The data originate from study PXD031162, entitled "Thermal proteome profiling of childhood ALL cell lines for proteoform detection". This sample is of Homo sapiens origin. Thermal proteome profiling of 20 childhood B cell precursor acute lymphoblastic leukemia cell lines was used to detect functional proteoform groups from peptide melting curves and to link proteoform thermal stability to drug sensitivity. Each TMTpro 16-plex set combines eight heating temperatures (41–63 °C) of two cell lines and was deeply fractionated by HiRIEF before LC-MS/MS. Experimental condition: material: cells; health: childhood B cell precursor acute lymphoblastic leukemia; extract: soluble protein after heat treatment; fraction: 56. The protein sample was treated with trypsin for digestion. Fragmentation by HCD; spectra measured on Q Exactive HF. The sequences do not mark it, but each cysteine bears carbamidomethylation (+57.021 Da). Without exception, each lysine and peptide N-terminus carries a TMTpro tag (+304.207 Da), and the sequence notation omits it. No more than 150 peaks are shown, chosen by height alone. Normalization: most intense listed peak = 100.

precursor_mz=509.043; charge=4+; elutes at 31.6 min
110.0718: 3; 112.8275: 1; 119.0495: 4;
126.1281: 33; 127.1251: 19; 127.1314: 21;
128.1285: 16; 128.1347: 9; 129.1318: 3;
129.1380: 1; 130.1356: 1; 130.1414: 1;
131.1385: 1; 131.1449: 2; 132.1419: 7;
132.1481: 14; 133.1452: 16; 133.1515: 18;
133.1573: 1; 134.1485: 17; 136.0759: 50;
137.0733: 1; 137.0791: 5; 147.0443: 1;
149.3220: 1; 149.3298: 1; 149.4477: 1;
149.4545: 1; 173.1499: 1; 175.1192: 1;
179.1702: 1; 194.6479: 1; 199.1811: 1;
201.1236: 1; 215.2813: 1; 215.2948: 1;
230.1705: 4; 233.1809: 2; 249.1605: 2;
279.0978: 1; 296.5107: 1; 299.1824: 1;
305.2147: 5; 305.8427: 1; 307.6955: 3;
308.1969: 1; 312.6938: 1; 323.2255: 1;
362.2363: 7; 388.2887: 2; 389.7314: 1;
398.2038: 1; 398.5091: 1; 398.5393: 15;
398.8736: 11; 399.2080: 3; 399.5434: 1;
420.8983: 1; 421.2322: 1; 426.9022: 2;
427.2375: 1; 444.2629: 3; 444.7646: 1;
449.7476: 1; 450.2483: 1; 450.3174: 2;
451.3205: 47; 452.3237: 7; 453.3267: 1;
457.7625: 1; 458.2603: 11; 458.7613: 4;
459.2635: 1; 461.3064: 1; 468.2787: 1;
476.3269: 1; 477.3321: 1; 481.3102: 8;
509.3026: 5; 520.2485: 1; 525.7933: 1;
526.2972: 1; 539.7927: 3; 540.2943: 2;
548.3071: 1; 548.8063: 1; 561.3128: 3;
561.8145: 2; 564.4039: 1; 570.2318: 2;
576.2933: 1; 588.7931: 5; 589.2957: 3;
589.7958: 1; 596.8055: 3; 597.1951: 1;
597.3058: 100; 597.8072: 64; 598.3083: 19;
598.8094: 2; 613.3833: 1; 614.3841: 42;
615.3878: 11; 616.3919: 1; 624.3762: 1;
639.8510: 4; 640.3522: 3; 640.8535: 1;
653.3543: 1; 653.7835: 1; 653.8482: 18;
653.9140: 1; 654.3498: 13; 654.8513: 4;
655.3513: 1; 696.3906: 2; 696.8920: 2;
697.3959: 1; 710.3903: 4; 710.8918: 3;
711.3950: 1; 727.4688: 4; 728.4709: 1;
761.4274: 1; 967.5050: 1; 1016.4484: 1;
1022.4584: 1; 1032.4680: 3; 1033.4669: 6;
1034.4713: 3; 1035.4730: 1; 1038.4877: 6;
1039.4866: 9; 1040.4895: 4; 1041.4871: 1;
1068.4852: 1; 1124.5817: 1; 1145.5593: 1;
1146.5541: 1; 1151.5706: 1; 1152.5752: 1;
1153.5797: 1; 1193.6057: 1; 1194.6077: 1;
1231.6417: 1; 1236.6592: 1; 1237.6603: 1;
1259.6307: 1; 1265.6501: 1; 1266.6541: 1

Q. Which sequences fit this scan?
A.
1. YRPGHYDILYK (0.99)

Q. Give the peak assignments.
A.
m/z 110.0718: Imm-H
m/z 126.1281: reporter ion
m/z 127.1251: reporter ion
m/z 127.1314: reporter ion
m/z 128.1285: reporter ion
m/z 128.1347: reporter ion
m/z 129.1318: reporter ion
m/z 129.1380: reporter ion
m/z 130.1356: reporter ion
m/z 130.1414: reporter ion
m/z 131.1385: reporter ion
m/z 131.1449: reporter ion
m/z 132.1419: reporter ion
m/z 132.1481: reporter ion
m/z 133.1452: reporter ion
m/z 133.1515: reporter ion
m/z 133.1573: reporter ion
m/z 134.1485: reporter ion
m/z 136.0759: Imm-Y
m/z 137.0791: Imm-Y 13C
m/z 279.0978: YD internal
m/z 299.1824: y2-17^2+
m/z 305.2147: tag ion
m/z 305.8427: b5^3+
m/z 307.6955: y2^2+
m/z 308.1969: y2^2+ 13C
m/z 312.6938: b2^2+
m/z 389.7314: b4^2+
m/z 398.5393: b7^3+
m/z 398.8736: b7^3+ 13C
m/z 399.2080: b7^3+ 13C2
m/z 399.5434: b7^3+ 13C3
m/z 449.7476: b5-17^2+
m/z 450.2483: b5-17^2+ 13C
m/z 451.3205: y1
m/z 452.3237: y1 13C
m/z 453.3267: y1 13C2
m/z 458.2603: b5^2+
m/z 458.7613: b5^2+ 13C
m/z 459.2635: b5^2+ 13C2
m/z 468.2787: b1
m/z 539.7927: b6^2+
m/z 540.2943: b6^2+ 13C
m/z 570.2318: PGHYD internal
m/z 588.7931: b7-17^2+
m/z 589.2957: b7-17^2+ 13C
m/z 589.7958: b7-17^2+ 13C2
m/z 597.3058: b7^2+
m/z 597.8072: b7^2+ 13C
m/z 598.3083: b7^2+ 13C2
m/z 598.8094: b7^2+ 13C3
m/z 614.3841: y2
m/z 615.3878: y2 13C
m/z 616.3919: y2 13C2
m/z 624.3762: b2
m/z 653.8482: b8^2+
m/z 654.3498: b8^2+ 13C
m/z 654.8513: b8^2+ 13C2
m/z 655.3513: b8^2+ 13C3
m/z 696.3906: y9-18^2+
m/z 696.8920: y9-18^2+ 13C
m/z 697.3959: y9-18^2+ 13C2
m/z 710.3903: b9^2+
m/z 710.8918: b9^2+ 13C
m/z 711.3950: b9^2+ 13C2
m/z 727.4688: y3
m/z 728.4709: y3 13C
m/z 761.4274: b4-17
m/z 1193.6057: b7
m/z 1194.6077: b7 13C